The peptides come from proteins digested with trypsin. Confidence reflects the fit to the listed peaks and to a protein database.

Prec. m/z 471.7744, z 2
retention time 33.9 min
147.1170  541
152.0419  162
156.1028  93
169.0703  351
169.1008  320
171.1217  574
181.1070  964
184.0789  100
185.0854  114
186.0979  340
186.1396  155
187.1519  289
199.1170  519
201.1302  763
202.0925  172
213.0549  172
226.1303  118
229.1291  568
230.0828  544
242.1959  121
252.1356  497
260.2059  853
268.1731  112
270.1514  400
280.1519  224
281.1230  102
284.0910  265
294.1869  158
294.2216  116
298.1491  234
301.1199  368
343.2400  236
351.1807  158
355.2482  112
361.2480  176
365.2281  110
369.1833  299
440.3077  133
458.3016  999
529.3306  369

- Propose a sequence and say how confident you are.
  ANDIAPTLK (confident, 99%)

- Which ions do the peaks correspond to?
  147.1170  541 [y1]
152.0419  162 [n/a]
156.1028  93 [n/a]
169.0703  351 [n/a]
169.1008  320 [n/a]
171.1217  574 [n/a]
181.1070  964 [n/a]
184.0789  100 [n/a]
185.0854  114 [n/a]
186.0979  340 [n/a]
186.1396  155 [n/a]
187.1519  289 [n/a]
199.1170  519 [n/a]
201.1302  763 [n/a]
202.0925  172 [n/a]
213.0549  172 [n/a]
226.1303  118 [n/a]
229.1291  568 [n/a]
230.0828  544 [n/a]
242.1959  121 [n/a]
252.1356  497 [internal-APT-H2O]
260.2059  853 [y2]
268.1731  112 [n/a]
270.1514  400 [internal-APT]
280.1519  224 [n/a]
281.1230  102 [n/a]
284.0910  265 [b3-NH3]
294.1869  158 [n/a]
294.2216  116 [n/a]
298.1491  234 [n/a]
301.1199  368 [b3]
343.2400  236 [y3-H2O]
351.1807  158 [n/a]
355.2482  112 [n/a]
361.2480  176 [y3]
365.2281  110 [n/a]
369.1833  299 [n/a]
440.3077  133 [y4-H2O]
458.3016  999 [y4]
529.3306  369 [y5]

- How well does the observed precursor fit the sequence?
  Taking 471.7664 as the calculated m/z, the error equals +17.0 ppm.

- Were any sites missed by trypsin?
  No site was missed.

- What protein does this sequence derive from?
  Haptoglobin (HP, P19006), residues 137 to 145 (other genes whose proteins hold it: 2).